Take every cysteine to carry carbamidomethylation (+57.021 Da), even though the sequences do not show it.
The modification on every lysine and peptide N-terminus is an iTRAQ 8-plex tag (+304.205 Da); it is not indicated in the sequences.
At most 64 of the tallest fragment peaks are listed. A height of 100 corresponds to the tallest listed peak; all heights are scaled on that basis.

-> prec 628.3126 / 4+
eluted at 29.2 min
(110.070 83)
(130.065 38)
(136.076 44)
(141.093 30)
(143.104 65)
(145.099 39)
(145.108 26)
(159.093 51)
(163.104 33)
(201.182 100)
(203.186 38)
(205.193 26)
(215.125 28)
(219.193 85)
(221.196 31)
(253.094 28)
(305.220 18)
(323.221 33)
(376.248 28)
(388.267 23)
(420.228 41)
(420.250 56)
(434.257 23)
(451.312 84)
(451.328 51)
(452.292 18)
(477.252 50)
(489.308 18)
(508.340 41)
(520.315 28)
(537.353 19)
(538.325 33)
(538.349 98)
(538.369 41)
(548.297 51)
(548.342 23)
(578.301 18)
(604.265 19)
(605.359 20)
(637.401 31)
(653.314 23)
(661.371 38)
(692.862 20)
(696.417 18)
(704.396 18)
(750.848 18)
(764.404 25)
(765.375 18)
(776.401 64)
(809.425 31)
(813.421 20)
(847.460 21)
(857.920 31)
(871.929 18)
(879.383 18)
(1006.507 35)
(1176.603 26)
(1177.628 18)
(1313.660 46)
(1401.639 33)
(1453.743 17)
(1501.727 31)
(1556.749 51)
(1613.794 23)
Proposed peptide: DGAIDATLDHAN(deam)GWMVSK
Reliability: 85%
Other contenders: DGAIDATLDHANGWMVSK selected as M+1 - 5%
Deamidation and a 13C precursor both add about 1 Da.
Formula: C95[13C]14H172N28[15N]2O35S; Precursor mass error: -20.7 ppm; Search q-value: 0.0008; From protein: PCI domain-containing protein (Ahy_A07g034732, A0A445CCK0); Protein positions: 399-416; Measured neutral mass: 2509.221 Da; Stretches of unproven order: T7-D9, N12-G13
Peak identities for the first candidate:
(110.070 83) H immonium
(130.065 38) ?
(136.076 44) ?
(141.093 30) ?
(143.104 65) ?
(145.099 39) ?
(145.108 26) ?
(159.093 51) W immonium
(163.104 33) ?
(201.182 100) ?
(203.186 38) ?
(205.193 26) ?
(215.125 28) ?
(219.193 85) ?
(221.196 31) ?
(253.094 28) ?
(305.220 18) ?
(323.221 33) ?
(376.248 28) ?
(388.267 23) ?
(420.228 41) ?
(420.250 56) b1
(434.257 23) ?
(451.312 84) y1
(451.328 51) ?
(452.292 18) ?
(477.252 50) b2
(489.308 18) ?
(508.340 41) ?
(520.315 28) a3
(537.353 19) ?
(538.325 33) ?
(538.349 98) y2
(538.369 41) ?
(548.297 51) b3
(548.342 23) ?
(578.301 18) ?
(604.265 19) ?
(605.359 20) ?
(637.401 31) y3
(653.314 23) ?
(661.371 38) b4
(692.862 20) b11²⁺
(696.417 18) ?
(704.396 18) ?
(750.848 18) ?
(764.404 25) ?
(765.375 18) ?
(776.401 64) b5
(809.425 31) ?
(813.421 20) ?
(847.460 21) b6
(857.920 31) ?
(871.929 18) b14²⁺
(879.383 18) ?
(1006.507 35) ?
(1176.603 26) b9
(1177.628 18) ?
(1313.660 46) b10
(1401.639 33) ?
(1453.743 17) ?
(1501.727 31) ?
(1556.749 51) b13
(1613.794 23) ?

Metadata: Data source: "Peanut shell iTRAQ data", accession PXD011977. Species sampled: Arachis hypogaea. Sample conditions: run type: fraction series; material: shell; extract: high-pH reversed-phase peptide fraction; itraq channels: mixed treatment conditions. The digest was prepared with trypsin. Tandem mass spectra were obtained on TripleTOF 5600.